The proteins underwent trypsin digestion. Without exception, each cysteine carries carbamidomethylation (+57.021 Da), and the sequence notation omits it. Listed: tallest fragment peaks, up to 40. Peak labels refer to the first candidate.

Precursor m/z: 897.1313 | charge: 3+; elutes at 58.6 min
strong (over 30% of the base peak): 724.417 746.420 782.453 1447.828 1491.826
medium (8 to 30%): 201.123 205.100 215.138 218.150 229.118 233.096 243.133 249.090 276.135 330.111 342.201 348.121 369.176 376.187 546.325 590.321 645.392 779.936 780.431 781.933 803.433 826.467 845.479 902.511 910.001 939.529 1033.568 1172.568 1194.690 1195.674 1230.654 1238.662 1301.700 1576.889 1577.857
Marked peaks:
746.420 → y14++
1491.826 → y14
781.933 → y15++
369.176 → internal PGVD
276.135 → internal FGA
826.467 → y7
249.090 → b2
376.187 → internal FVE
342.201 → internal VEL
1238.662 → y11
590.321 → y5
939.529 → y8
Candidates:
- M[Oxidation]TDFGAFVELAPGVDALLHVSQISR, probability 90%
Chemical formula: C120H189N31O37S
Theoretical neutral mass: 2688.3581 Da
Precursor error: +5.2 ppm
Order not fixed by the main ion series: M1-T2, D3-L10, P12-V14, D15-L17, H19-V20, S21-R25